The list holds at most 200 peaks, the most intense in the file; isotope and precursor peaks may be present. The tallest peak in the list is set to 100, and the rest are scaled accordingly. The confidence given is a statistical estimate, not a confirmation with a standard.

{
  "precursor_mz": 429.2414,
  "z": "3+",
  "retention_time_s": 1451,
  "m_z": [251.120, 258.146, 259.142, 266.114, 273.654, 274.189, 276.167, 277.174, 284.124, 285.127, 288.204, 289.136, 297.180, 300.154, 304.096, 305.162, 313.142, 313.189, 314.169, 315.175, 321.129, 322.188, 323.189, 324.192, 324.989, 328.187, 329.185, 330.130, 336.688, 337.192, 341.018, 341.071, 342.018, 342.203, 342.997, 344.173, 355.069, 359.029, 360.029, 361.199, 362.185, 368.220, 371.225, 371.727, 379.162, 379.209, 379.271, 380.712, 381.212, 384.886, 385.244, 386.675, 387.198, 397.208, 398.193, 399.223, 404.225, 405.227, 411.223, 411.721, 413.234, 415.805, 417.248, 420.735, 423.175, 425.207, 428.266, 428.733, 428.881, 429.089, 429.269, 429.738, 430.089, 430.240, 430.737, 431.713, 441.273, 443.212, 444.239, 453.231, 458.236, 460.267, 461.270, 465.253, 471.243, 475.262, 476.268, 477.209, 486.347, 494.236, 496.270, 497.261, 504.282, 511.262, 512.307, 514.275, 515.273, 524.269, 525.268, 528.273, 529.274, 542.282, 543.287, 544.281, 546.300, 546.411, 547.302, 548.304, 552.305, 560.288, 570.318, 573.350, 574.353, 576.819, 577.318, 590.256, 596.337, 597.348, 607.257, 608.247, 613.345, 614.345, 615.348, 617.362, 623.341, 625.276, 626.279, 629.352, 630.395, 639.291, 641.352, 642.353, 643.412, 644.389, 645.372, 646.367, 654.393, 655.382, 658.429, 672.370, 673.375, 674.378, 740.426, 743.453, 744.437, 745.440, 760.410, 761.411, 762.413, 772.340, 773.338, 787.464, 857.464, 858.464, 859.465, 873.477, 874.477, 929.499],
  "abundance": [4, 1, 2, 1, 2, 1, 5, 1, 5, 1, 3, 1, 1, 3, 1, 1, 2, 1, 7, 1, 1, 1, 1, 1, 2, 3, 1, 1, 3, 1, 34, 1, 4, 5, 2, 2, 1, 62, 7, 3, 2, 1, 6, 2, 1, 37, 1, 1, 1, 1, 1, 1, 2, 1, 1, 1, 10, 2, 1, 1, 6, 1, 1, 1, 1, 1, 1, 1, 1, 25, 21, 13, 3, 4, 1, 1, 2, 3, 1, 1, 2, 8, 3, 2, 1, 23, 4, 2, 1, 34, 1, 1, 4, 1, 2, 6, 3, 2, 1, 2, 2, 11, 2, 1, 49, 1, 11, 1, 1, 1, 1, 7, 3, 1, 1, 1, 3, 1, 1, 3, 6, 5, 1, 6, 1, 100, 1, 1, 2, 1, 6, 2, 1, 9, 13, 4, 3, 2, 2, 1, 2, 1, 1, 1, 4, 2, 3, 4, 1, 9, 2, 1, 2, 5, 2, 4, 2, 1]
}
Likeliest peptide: AELVEVVAAQTR 99%
Modified residues: none | Chemical formula: C55H96N16O19 | Error: -1.1 ppm | Intensity explained: 26% | Cleavages seen: 8 of 11 | Source protein: DNA-binding protein HU (hup, Q1DCD2) | Location: 4-15 | Observed mass: 1284.702 Da | Stretches of unproven order: A1-L3, T11-R12
Ions assigned:
- y2 +TR, 276.167
- y3 +Q, 404.225
- y4 +A, 475.262
- y5 +A, 546.300
- y5++, 273.654
- y6 +V, 645.372
- y6++, 323.189
- y7 +V, 744.437
- y8 +E, 873.477
- b3 +AEL, 314.169
- b4 +V, 413.234
- b5 +E, 542.282
- b6 +V, 641.352
- b7 +V, 740.426
- y2-NH3, 259.142
- y3-NH3, 387.198
- y4-NH3, 458.236
- y5-NH3, 529.274
- b5-H2O, 524.269
- b6-H2O, 623.341
- a4, 385.244
- int. ELV-H2O, 324.192
- int. VEV, 328.187
- int. ELV, 342.203
- int. EVVA, 399.223
- int. LVEV, 441.273
- int. ELVE, 471.243
- b3 iso1, 315.175
- y3 iso1, 405.227
- y4 iso1, 476.268
- b5-H2O iso1, 525.268
- b5 iso1, 543.287
- y5 iso1, 547.302
- y5 iso2, 548.304
- b6 iso1, 642.353
- y7 iso1, 745.440
- y8 iso1, 874.477
Looks chimeric with: SFMDGFR [z=2] - y2 322.188, y3 379.209, y4 494.236, y5 625.276, y6 772.340

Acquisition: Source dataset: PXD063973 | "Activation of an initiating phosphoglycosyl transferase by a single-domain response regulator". Organism of origin: Myxococcus xanthus DK 1622. Protease: trypsin. Instrument: Orbitrap Exploris 480; fragmentation: HCD.